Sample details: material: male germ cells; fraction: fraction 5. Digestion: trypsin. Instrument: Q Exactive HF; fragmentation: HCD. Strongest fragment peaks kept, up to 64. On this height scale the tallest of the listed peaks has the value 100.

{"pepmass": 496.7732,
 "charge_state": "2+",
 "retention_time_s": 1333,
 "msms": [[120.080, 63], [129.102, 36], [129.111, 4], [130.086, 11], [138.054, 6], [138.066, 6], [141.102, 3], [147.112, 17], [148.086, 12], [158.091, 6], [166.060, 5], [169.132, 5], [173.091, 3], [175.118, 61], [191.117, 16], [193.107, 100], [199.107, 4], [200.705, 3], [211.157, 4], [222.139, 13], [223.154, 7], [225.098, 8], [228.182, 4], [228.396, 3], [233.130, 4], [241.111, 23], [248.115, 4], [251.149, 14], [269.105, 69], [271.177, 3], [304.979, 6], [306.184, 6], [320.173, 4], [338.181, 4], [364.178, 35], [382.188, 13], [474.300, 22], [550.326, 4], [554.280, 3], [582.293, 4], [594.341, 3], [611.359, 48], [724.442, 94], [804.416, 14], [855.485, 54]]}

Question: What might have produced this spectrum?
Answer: HMLHSLVR
Confidence: 99%
Alternatives: nothing close

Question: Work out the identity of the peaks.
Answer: imm. R = 129.111, y1-NH3 = 158.091, y1 = 175.118, internal LH-CO = 223.154, internal HS = 225.098, a2 = 241.111, internal LH = 251.149, b2 = 269.105, y5²⁺ = 306.184, internal LHS = 338.181, b3-H2O = 364.178, b3 = 382.188, y4 = 474.300, y5 = 611.359, y6 = 724.442, y7 = 855.485

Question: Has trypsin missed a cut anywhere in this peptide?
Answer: No, none.

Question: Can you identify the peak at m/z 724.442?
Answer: The peak at m/z 724.442 belongs to y6, i.e. the last 6 residues (LHSLVR), charge 1+.

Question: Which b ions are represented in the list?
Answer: b2 and b3.